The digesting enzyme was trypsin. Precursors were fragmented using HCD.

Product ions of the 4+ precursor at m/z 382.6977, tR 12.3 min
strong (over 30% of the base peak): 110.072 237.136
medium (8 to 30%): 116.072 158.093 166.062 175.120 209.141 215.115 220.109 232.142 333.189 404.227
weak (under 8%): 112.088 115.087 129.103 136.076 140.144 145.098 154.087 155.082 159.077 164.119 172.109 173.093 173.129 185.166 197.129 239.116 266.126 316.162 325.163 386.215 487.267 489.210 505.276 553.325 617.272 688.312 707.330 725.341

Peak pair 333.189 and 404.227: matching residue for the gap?
The gap comes to 71.038. The residue that fits is alanine (A), residue mass 71.037.

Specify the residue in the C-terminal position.
Arginine, written R.

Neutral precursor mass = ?
First m/z − 1.00728, then × 4: 1526.762 Da.

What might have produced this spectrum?
VHTSYHQAVTATGR 99%

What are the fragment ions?
imm H at 110.072, b2 at 237.136, y1 at 175.120, y3 at 333.189, y2 at 232.142, y1-17 at 158.093, y4 at 404.227, y2-17 at 215.115, a2 at 209.141, int(TA-28) at 145.098, imm Y at 136.076, y5 at 505.276, int(TA) at 173.093, imm R-17 at 112.088, y4-18 at 386.215, b6 at 725.341, y5-18 at 487.267, int(HTSY) at 489.210, int(HQ) at 266.126, int(HT) at 239.116, int(TA-18) at 155.082, int(TG) at 159.077, y3-17 at 316.162, b6-18 at 707.330

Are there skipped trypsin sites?
No, none.

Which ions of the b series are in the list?
b2 and b6.

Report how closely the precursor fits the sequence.
The m/z calculates to 382.6970, so the error is +1.8 ppm.

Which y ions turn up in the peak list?
y1, y2, y3, y4 and y5.